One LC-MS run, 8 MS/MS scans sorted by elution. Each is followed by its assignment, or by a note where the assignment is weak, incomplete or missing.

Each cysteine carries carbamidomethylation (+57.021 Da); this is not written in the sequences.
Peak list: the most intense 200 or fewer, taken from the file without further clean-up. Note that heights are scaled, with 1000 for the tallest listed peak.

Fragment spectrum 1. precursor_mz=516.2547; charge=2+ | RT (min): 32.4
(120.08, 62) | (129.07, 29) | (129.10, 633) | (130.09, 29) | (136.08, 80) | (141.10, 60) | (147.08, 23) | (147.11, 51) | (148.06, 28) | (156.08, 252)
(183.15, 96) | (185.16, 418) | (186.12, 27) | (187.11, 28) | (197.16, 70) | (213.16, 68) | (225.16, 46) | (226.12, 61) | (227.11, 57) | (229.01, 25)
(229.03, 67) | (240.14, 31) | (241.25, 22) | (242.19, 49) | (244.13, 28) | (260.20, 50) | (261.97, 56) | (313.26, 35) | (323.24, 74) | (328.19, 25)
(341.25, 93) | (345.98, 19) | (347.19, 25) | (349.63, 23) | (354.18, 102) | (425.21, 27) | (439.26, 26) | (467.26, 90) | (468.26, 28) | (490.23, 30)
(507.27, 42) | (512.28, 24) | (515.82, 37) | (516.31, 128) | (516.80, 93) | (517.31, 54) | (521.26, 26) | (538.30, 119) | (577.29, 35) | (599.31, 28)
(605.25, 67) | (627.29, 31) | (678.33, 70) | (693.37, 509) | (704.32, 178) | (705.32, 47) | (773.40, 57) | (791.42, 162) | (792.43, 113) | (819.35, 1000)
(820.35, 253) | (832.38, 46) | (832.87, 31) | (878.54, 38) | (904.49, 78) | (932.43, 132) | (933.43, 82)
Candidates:
1. VIDVDRGEE: secure, 99%
Modifications: none
Molecular formula: C42H70N12O18
Mass error: +1.7 ppm
Bonds covered: 6 of 8
Order not fixed by the main ion series: R6-E8
Peaks accounted for: y7 = 819.35; a2 = 185.16; y7 isotope = 820.35; y6 = 704.32; y8 = 932.43; y8 isotope = 933.43; b2 = 213.16; y5 = 605.25; y6 isotope = 705.32; y4 = 490.23; y1 = 148.06; b3 = 328.19

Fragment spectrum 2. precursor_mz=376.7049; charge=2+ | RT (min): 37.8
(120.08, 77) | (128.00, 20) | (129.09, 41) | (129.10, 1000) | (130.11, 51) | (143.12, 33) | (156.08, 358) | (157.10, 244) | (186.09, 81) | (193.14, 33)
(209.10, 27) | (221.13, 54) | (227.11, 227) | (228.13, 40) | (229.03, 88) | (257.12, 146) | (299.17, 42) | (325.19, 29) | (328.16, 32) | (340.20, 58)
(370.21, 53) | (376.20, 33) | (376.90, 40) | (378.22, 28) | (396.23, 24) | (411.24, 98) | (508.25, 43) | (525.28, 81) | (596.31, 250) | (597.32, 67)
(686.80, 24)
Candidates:
1. GVANALAH: secure, 99%
Modifications: none
Molecular formula: C32H53N11O10
Mass error: -3.2 ppm
Bonds covered: 6 of 7
Order not fixed by the main ion series: G1-V2
Peaks accounted for: a2 = 129.10; y1 = 156.08; y6 = 596.31; b2 = 157.10; y2 = 227.11; int. ANA = 257.12; y4 = 411.24; y5 = 525.28; int. AN = 186.09; y6 isotope = 597.32; y3 = 340.20; int. ANAL = 370.21; a2 isotope = 130.11; y5-NH3 = 508.25; int. NAL = 299.17; b3 = 228.13; y2-H2O = 209.10

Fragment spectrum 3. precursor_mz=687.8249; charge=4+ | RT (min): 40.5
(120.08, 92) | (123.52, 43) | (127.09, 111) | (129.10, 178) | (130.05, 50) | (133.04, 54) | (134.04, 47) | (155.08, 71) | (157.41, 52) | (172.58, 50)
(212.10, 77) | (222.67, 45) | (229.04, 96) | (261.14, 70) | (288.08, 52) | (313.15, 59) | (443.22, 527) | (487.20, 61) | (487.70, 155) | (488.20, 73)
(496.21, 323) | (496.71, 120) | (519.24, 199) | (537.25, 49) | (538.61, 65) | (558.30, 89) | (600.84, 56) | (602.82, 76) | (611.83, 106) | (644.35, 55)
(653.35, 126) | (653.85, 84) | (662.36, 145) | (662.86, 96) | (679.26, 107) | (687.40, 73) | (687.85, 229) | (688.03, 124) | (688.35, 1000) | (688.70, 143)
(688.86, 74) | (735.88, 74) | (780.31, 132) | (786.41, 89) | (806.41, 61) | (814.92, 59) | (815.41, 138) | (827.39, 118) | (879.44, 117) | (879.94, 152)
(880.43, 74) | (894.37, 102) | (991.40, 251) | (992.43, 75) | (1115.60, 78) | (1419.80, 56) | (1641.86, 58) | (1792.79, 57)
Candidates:
1. GPPKGPSRASSVTTFTGEPNTCPRCS: probable, 90%
Modifications: only the fixed ones
Molecular formula: C113H182N36O40S2
Mass error: -1.8 ppm
Bonds covered: 11 of 25
Order not fixed by the main ion series: G1-P2, P3-T13, P23-S26
Peaks accounted for: y8 2+ = 496.21; y8 = 991.40; y4 = 519.24; y8-NH3 2+ = 487.70; b18 2+ isotope = 879.94; b14 2+ = 662.36; y6 = 780.31; b14-H2O 2+ = 653.35; b18 2+ = 879.44; a2 = 127.09; y5 = 679.26; b13 2+ = 611.83; y7 = 894.37; b14 2+ isotope = 662.86; Imm-F = 120.08; b16 2+ = 786.41; b14-H2O 2+ isotope = 653.85; b13-H2O 2+ = 602.82; b18 2+ 2nd isotope = 880.43; b15 2+ = 735.88; y8-NH3 2+ isotope = 488.20; b2 = 155.08; b17-NH3 2+ = 806.41; y8-H2O 2+ = 487.20; b17 2+ = 814.92; int. PNT = 313.15; Imm-C(cam) = 133.04

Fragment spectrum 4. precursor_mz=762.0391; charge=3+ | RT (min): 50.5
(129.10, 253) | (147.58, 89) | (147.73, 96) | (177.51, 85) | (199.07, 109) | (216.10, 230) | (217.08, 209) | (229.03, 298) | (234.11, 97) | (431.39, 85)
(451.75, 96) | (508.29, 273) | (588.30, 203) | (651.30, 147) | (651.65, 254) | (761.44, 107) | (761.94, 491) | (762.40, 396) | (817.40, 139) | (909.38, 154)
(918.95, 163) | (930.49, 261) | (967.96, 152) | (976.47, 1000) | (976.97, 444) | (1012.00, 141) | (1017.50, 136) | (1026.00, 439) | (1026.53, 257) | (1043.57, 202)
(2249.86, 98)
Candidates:
1. KDDTKSAALLLQN(+0.98)DHNADVQS: uncertain, 45%
2. KDDTKSAALLLQNDHN(+0.98)ADVQS: outside chance, 35%
3. KDDTKSAALLLQ(+0.98)NDHNADVQS: outside chance, 10%
The doubt is over which residue is modified.
Peaks accounted for, assuming the first: b18 2+ = 976.47; b18 2+ isotope = 976.97; b19 2+ = 1026.00; b9 = 930.49; b10-NH3 = 1026.53; y2-H2O = 216.10; y2-NH3 = 217.08; b5 = 588.30; b10 = 1043.57; b17 2+ = 918.95; b18-NH3 2+ = 967.96; y19-H2O 2+ = 1012.00; b8 = 817.40; b19-NH3 2+ = 1017.50; y2 = 234.11

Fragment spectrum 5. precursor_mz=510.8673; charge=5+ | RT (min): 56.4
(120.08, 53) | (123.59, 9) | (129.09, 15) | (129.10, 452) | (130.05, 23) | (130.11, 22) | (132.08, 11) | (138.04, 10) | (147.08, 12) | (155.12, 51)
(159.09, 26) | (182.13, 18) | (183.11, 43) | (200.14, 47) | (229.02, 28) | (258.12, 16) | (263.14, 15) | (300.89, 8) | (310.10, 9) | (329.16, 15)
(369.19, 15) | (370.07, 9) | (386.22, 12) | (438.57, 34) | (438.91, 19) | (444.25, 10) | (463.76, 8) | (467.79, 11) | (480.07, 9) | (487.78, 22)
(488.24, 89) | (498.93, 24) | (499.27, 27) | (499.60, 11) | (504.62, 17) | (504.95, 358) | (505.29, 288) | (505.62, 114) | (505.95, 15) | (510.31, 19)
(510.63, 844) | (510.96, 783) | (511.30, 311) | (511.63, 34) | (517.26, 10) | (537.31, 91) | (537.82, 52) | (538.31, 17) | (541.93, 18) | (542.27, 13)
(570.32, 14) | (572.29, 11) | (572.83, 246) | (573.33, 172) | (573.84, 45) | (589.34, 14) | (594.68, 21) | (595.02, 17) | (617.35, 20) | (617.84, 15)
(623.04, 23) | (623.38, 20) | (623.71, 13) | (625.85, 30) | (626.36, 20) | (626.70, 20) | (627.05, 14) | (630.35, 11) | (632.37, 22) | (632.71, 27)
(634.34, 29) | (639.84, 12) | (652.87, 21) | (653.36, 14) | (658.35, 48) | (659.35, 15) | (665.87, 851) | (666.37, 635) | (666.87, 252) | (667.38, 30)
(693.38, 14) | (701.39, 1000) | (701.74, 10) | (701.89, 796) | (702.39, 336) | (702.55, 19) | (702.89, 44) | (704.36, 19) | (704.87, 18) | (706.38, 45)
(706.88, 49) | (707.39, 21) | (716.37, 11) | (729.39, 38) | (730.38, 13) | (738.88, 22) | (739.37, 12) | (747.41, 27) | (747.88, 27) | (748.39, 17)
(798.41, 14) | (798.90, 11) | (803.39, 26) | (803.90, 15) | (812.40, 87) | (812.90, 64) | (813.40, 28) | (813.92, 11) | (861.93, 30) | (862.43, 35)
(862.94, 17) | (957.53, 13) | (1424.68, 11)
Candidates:
1. KILRGQDHCGIESEVVAGIPRTD: probable, 90%
Modifications: only the fixed ones
Molecular formula: C107H180N34O36S
Mass error: -0.7 ppm
Bonds covered: 9 of 22
Order not fixed by the main ion series: K1-G10, G18-I19, P20-D23
Peaks accounted for: y4 = 488.24; b14 2+ = 812.40; b14 2+ isotope = 812.90; y6 = 658.35; y7 = 729.39; b15 2+ isotope = 862.43; b15 2+ = 861.93; b14 2+ 2nd isotope = 813.40; b13 2+ = 747.88; b14-H2O 2+ = 803.39; b13-H2O 2+ = 738.88; b12 2+ = 704.36; b12 2+ isotope = 704.87; b14 3+ = 541.93; b15 2+ 2nd isotope = 862.94; b13 2+ isotope = 748.39; b14-H2O 2+ isotope = 803.90; y13 2+ = 693.38; y7 isotope = 730.38; b11 2+ = 639.84

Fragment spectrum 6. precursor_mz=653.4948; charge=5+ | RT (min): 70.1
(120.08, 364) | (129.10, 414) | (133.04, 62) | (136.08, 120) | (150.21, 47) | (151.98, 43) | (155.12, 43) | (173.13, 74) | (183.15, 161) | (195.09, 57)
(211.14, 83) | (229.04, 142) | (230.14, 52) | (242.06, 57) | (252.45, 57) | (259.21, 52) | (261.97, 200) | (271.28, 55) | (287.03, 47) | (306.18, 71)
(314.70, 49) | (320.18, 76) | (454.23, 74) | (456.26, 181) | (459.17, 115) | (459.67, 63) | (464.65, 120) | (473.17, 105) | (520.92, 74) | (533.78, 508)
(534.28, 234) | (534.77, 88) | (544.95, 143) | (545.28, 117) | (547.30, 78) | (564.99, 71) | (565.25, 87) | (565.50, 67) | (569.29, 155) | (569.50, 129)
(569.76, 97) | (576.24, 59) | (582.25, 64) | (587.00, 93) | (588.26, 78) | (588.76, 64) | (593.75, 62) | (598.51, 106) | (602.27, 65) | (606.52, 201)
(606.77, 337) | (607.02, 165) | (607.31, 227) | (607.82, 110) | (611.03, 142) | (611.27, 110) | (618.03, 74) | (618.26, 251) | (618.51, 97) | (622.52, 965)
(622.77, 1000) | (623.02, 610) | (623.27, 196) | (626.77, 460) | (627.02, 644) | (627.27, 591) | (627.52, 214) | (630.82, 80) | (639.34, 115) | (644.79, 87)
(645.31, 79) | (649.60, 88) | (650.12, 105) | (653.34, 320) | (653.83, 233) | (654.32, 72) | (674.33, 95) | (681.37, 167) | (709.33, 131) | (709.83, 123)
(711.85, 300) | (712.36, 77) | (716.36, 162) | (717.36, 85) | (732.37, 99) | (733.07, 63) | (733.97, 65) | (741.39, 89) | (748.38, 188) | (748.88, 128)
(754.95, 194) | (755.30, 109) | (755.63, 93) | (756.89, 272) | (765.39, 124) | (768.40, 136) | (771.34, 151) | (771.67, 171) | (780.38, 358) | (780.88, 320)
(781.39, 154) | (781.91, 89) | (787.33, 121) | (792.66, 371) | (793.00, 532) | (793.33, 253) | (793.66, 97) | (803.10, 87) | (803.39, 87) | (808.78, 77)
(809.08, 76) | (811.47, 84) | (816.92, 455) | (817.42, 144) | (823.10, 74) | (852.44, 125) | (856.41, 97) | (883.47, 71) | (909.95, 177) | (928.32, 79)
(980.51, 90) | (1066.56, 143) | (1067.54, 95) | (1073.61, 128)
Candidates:
1. KCEDCGKPLSIEADDNGCFPLDGHVLCR isolated at M+1: probable, 85%
2. something unlisted: outside chance, 15%
Modifications: only the fixed ones
Molecular formula: C134H212N40O47S4
Bonds covered: 8 of 27
Order not fixed by the main ion series: K1-S10, A13-C18, P20-L21, G23-H24, V25-R28
Peaks accounted for: y9 2+ = 533.78; Imm-F = 120.08; y9 2+ isotope = 534.28; y10 2+ = 607.31; y9 = 1066.56; b12 2+ = 709.33; b12 2+ isotope = 709.83; y7 = 856.41; y6 = 741.39; b11 2+ = 644.79; b10 2+ = 588.26; y4 = 547.30; b10 2+ isotope = 588.76; Imm-C(cam) = 133.04

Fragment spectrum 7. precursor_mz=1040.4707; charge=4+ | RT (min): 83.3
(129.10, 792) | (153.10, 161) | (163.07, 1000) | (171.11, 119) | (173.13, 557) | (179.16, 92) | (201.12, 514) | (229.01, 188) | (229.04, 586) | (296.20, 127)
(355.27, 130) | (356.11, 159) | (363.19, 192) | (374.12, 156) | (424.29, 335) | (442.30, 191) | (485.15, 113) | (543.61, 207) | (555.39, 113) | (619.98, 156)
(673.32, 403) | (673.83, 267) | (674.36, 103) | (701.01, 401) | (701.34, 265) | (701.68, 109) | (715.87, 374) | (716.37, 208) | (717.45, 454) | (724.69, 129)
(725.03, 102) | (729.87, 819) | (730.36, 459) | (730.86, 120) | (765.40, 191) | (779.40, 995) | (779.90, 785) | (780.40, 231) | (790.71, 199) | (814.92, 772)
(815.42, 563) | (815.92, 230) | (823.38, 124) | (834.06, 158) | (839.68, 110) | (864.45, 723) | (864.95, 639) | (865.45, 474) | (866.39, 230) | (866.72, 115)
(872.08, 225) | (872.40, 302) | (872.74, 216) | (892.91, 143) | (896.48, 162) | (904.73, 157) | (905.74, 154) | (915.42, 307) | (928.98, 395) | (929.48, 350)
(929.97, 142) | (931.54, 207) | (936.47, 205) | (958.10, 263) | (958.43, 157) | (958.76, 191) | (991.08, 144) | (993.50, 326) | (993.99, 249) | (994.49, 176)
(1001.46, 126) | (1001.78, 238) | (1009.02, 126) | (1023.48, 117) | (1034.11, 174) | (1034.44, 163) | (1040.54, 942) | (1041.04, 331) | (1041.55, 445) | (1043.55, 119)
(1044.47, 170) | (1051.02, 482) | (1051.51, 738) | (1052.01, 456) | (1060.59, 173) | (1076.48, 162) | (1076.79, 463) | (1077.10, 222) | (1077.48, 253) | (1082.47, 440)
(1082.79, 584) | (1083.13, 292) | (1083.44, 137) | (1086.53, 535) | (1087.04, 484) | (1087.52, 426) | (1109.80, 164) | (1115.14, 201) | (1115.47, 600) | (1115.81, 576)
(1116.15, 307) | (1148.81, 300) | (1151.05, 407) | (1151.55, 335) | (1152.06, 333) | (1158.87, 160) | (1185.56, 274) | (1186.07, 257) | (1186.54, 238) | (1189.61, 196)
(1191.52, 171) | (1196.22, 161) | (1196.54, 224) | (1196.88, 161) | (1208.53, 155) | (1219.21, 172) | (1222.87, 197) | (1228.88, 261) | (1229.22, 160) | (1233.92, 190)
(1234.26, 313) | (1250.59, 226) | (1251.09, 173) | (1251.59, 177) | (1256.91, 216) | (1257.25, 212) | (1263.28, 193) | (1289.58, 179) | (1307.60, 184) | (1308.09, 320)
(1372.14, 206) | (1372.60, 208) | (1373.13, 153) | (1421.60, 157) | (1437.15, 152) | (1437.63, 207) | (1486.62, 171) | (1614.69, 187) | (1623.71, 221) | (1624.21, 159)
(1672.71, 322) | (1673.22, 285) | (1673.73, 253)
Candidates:
1. KCGSGPVHISGQHLVAVEEDAES(+79.97)EDEEEEDVKLLSISG: probable, 95%
Modifications: phosphorylation on S23
Molecular formula: C170H273N46O71PS
Mass error: -2.1 ppm
Bonds covered: 21 of 37
Order not fixed by the main ion series: K1-H8, S10-H13, S23-E24, K32-L34, S35-I36, S37-G38
Peaks accounted for: y2 = 163.07; b15 2+ = 779.40; b14 2+ = 729.87; b15 2+ isotope = 779.90; b16 2+ = 814.92; b17 2+ = 864.45; b17 2+ isotope = 864.95; b30 3+ isotope = 1115.47; b30 3+ 2nd isotope = 1115.81; b16 2+ isotope = 815.42; int. IS-CO = 173.13; b21 2+ = 1086.53; int. IS = 201.12; b21 2+ isotope = 1087.04; b20 2+ = 1051.02; b17 2+ 2nd isotope = 865.45; b29 3+ = 1076.79; b14 2+ isotope = 730.36; y7 = 717.45; b22 2+ = 1151.05; b13 2+ = 673.32; b20 3+ = 701.01; b18 2+ = 928.98; b18 2+ isotope = 929.48; b22 2+ isotope = 1151.55; b22 2+ 2nd isotope = 1152.06; b19 2+ = 993.50; b31-H3PO4 2+ = 1672.71; b30 3+ 3rd isotope = 1116.15; b31-H3PO4 2+ isotope = 1673.22; b23-H3PO4 2+ = 1185.56; b13 2+ isotope = 673.83; b20 3+ isotope = 701.34; b31-H3PO4 2+ 2nd isotope = 1673.73; b15 2+ 2nd isotope = 780.40; b16 2+ 2nd isotope = 815.92; b24 3+ = 866.39; y9 = 931.54; b16 3+ = 543.61; b26-H3PO4 2+ = 1372.14; b9 = 936.47; b30 3+ = 1115.14; y11 = 1189.61; y4 = 363.19; int. KLLS = 442.30; b29 2+ = 1614.69; b25-H3PO4 2+ = 1307.60; y10 = 1060.59; int. EED-H2O = 356.11; b25 3+ = 904.73; int. EED = 374.12; b18 2+ 2nd isotope = 929.97; b21 3+ = 724.69; b8 = 823.38; b14 2+ 2nd isotope = 730.86; y10-NH3 = 1043.55; int. VA = 171.11; b24 3+ isotope = 866.72; b20 3+ 2nd isotope = 701.68; b21 3+ isotope = 725.03

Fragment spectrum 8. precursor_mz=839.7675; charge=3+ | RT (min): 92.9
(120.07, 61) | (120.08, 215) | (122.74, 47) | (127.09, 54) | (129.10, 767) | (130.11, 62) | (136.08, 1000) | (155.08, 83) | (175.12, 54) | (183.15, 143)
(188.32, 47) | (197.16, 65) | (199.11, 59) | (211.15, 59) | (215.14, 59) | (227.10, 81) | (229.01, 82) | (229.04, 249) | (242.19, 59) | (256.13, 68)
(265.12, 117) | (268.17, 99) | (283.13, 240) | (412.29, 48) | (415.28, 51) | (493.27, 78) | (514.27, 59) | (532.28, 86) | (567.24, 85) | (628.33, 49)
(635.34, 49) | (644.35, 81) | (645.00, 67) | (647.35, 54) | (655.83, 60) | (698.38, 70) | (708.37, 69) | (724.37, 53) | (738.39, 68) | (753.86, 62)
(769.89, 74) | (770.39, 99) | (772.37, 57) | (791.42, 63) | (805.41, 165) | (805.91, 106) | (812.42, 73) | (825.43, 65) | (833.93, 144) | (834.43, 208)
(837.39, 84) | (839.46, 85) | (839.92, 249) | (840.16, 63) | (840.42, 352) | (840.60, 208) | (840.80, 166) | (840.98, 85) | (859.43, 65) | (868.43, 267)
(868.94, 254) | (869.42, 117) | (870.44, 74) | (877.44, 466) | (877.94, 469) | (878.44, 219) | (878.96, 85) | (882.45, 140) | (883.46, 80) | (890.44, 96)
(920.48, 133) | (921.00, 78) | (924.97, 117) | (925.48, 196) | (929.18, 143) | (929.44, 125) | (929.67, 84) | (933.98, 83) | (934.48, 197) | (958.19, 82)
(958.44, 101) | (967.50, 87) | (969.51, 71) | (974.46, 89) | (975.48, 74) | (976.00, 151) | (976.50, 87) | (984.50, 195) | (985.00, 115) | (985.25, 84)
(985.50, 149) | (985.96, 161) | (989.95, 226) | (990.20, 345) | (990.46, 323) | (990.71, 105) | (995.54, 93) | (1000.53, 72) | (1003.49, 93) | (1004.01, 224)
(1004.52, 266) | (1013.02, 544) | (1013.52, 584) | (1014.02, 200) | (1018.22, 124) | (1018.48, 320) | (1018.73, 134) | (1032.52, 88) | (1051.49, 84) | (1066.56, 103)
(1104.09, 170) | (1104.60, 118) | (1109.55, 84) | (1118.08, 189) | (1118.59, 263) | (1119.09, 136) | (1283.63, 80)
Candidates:
1. KLLEGEETRFSTFAGSITGPLYT: probable, 90%
Modifications: none
Molecular formula: C114H177N27O37
Mass error: +0.3 ppm
Bonds covered: 10 of 22
Order not fixed by the main ion series: K1-L2, L3-F13, P20-L21
Peaks accounted for: Imm-Y = 136.08; b19 2+ isotope = 1013.52; b19 2+ = 1013.02; b16 2+ isotope = 877.94; b16 2+ = 877.44; b16-H2O 2+ = 868.43; b21 2+ isotope = 1118.59; b16-H2O 2+ isotope = 868.94; y2 = 283.13; b19-H2O 2+ = 1004.01; b16 2+ 2nd isotope = 878.44; Imm-F = 120.08; b15 2+ isotope = 834.43; b19 2+ 2nd isotope = 1014.02; b17-NH3 2+ = 925.48; b18 2+ = 984.50; b21 2+ = 1118.08; b14 2+ = 805.41; b18-NH3 2+ = 976.00; b18 2+ 2nd isotope = 985.50; b15 2+ = 833.93; b8-H2O = 882.45; b21 2+ 2nd isotope = 1119.09; y2-H2O = 265.12; b17-H2O 2+ = 924.97; b18 2+ isotope = 985.00; b14 2+ isotope = 805.91; b13 2+ isotope = 770.39; int. GPL = 268.17; b18-NH3 2+ isotope = 976.50; y5-H2O = 532.28; b17 2+ = 933.98; b8-H2O isotope = 883.46; y4 = 493.27; b13 2+ = 769.89; int. TGP = 256.13; y1 = 120.07; b2 = 242.19

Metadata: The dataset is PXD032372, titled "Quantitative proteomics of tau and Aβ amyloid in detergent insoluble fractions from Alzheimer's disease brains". The sample material stems from Homo sapiens. Digestion was done with Lys-N. The spectra come from Orbitrap Eclipse, and fragmentation was by HCD.